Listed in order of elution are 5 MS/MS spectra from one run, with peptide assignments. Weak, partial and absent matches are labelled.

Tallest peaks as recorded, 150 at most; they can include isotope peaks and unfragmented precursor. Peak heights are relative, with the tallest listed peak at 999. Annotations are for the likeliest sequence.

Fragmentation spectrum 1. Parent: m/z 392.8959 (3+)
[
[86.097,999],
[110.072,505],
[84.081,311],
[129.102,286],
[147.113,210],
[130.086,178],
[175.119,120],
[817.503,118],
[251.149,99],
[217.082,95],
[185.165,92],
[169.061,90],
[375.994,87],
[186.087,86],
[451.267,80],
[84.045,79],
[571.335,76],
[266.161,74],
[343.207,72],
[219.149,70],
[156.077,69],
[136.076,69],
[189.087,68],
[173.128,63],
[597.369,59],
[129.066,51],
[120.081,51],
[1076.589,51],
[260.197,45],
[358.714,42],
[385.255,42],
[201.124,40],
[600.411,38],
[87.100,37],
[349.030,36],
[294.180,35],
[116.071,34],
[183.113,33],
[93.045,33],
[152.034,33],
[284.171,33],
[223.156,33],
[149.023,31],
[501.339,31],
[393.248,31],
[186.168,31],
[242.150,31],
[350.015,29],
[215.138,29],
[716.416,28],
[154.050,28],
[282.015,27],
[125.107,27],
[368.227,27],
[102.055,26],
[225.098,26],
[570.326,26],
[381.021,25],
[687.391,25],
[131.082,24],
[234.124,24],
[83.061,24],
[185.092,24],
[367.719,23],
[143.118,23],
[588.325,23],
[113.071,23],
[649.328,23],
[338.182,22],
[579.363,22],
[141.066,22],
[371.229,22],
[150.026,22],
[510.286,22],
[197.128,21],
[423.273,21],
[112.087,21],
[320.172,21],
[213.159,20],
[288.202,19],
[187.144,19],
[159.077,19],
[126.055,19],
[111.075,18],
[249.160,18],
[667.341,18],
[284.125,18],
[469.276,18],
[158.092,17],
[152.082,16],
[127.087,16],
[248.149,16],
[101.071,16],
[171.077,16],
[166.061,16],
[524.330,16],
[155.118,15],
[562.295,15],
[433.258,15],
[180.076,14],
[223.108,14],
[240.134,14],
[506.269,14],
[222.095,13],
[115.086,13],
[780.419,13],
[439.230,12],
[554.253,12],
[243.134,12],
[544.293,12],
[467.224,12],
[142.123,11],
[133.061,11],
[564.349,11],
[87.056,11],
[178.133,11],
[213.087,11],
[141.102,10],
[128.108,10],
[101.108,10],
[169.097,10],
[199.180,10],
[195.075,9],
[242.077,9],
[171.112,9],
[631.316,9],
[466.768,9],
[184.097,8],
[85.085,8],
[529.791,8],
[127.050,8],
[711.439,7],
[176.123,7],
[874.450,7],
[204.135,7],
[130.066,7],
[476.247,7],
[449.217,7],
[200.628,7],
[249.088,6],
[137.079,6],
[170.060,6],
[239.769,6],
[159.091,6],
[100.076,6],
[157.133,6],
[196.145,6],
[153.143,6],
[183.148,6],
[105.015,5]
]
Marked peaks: 147.113: y1; 284.171: y2; 597.369: y5; 367.719: y6^2+; 201.124: b2; 667.341: b6; 780.419: b7; 129.102: y1-H2O; 130.086: y1-NH3; 266.161: y2-H2O; 579.363: y5-H2O; 716.416: y6-H2O; 358.714: y6-H2O^2+; 183.113: b2-H2O; 562.295: b5-H2O; 649.328: b6-H2O; 173.128: a2; 320.172: internal-LHS-H2O; 338.182: internal-LHS; 451.267: internal-LHSL; 467.224: internal-SELH; 84.045: imm E-H2O; 84.081: imm K-NH3; 86.097: imm L/I; 101.108: imm K; 102.055: imm E; 110.072: imm H; 85.085: imm K-NH3 isotope; 87.100: imm L/I isotope; 111.075: imm H isotope
Top candidate: LSELHSLLHK
Assignment confidence: 0.90
Calculated mass: 1175.6663 Da
Error: -0.3 ppm
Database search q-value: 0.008
Protein: Glutamyl-tRNA(Gln) amidotransferase subunit A (gatA, A0A0B6ATW1)
Precursor neutral mass: 1175.666 Da

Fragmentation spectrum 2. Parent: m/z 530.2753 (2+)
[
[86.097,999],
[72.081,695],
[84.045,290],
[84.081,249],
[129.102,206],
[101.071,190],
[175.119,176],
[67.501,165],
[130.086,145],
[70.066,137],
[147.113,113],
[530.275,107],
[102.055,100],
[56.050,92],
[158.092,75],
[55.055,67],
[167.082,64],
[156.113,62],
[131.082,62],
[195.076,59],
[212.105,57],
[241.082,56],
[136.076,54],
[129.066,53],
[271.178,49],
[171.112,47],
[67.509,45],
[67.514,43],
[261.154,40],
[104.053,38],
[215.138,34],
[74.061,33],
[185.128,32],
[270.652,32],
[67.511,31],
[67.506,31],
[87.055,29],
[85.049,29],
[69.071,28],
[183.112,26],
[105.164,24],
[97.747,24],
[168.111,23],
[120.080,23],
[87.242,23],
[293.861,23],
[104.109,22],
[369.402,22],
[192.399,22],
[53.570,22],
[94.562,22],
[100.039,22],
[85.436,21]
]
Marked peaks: none
Top candidate: unidentified
Precursor neutral mass: 1058.536 Da

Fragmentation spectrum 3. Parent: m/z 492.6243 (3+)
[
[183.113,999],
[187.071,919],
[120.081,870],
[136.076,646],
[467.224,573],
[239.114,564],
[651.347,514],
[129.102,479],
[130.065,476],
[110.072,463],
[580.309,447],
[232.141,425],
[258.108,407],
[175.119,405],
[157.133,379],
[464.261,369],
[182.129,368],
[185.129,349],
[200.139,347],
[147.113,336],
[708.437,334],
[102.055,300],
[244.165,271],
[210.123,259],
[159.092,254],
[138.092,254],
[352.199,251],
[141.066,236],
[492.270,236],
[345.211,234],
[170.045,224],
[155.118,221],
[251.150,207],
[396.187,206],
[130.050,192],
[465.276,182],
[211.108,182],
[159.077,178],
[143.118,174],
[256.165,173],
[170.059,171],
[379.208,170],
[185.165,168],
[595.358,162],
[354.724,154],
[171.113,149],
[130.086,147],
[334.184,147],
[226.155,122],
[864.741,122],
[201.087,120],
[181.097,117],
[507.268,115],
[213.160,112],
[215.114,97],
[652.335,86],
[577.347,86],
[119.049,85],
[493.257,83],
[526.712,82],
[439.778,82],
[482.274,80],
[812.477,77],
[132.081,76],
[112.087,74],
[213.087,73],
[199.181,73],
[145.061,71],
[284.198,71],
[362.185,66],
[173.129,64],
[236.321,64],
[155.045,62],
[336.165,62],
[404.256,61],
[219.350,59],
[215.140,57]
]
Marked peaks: 147.113: y1; 244.165: y2; 345.211: y3; 482.274: y4; 595.358: y5; 708.437: y6; 354.724: y6^2+; 404.256: y7^2+; 439.778: y8^2+; 129.102: y1-H2O; 130.086: y1-NH3; 226.155: y2-H2O; 464.261: y4-H2O; 577.347: y5-H2O; 210.123: b2-H2O; 211.108: b2-NH3; 396.187: b4-H2O; 467.224: b5-H2O; 580.309: b6-H2O; 651.347: b7-H2O; 652.335: b7-NH3; 200.139: a2; 256.165: internal-ALA; 258.108: internal-GEA; 284.198: internal-LAV; 334.184: internal-LHT-H2O; 336.165: internal-HTP; 352.199: internal-LHT; 102.055: imm E; 110.072: imm H
Top candidate: QVGEALAVLLHTPK
Assignment confidence: 0.99
Calculated mass: 1474.8508 Da
Error: +0.2 ppm
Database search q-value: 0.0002
Protein: Large ribosomal subunit protein uL22 (rplV, A0A0B6ANF6)
Precursor neutral mass: 1474.851 Da

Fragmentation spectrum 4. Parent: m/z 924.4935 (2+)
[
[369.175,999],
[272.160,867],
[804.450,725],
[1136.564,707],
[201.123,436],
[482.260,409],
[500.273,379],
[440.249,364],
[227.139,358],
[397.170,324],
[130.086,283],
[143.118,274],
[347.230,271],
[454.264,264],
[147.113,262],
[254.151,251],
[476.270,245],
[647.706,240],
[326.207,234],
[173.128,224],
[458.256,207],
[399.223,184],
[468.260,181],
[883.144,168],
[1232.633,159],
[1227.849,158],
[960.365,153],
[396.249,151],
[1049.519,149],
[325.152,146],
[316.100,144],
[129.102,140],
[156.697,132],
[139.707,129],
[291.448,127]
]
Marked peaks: 147.113: y1; 347.230: y3; 476.270: y4; 804.450: y8; 1136.564: y11; 272.160: b3; 500.273: b5; 129.102: y1-H2O; 130.086: y1-NH3; 1232.633: y12-NH3; 254.151: b3-H2O; 482.260: b5-H2O; 173.128: internal-LS-CO; 201.123: internal-LS; 399.223: internal-GILD
Top candidate: TGILDVLSNMGASIETVK
Assignment confidence: 0.90
Calculated mass: 1846.9710 Da
Error: +0.8 ppm
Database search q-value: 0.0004
Protein: 3-phosphoshikimate 1-carboxyvinyltransferase (aroA, A0A0B6AW60)
Precursor neutral mass: 1846.972 Da

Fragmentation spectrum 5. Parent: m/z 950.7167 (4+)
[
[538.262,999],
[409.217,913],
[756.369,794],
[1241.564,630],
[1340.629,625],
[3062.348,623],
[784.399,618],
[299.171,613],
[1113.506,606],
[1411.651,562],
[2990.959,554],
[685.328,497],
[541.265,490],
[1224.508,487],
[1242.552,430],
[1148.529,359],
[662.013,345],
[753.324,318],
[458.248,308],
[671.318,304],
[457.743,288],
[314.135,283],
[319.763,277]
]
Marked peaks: 409.217: y3; 538.262: y4; 685.328: y5; 756.369: y6; 1113.506: y9; 1241.564: y10; 1340.629: y11; 1411.651: y12; 299.171: b3; 1224.508: y10-NH3; 784.399: b8-NH3; 314.135: internal-PDT; 541.265: internal-PDTLN
Top candidate: IQGIGANFIPDTLNTEVYDEVVAVQNDQAFEYAR
Assignment confidence: 0.90
Calculated mass: 3798.8377 Da
Error: -0.0 ppm
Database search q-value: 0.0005
Protein: Cysteine synthase (cysK, A0A0B6AH14)
Precursor neutral mass: 3798.838 Da

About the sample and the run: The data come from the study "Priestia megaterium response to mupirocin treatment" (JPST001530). The sample was prepared from Priestia megaterium NBRC 15308 = ATCC 14581. The sample: strain: NBRC 15308 (ATCC 14581). Protease used: trypsin. The mass spectrometer was Q Exactive.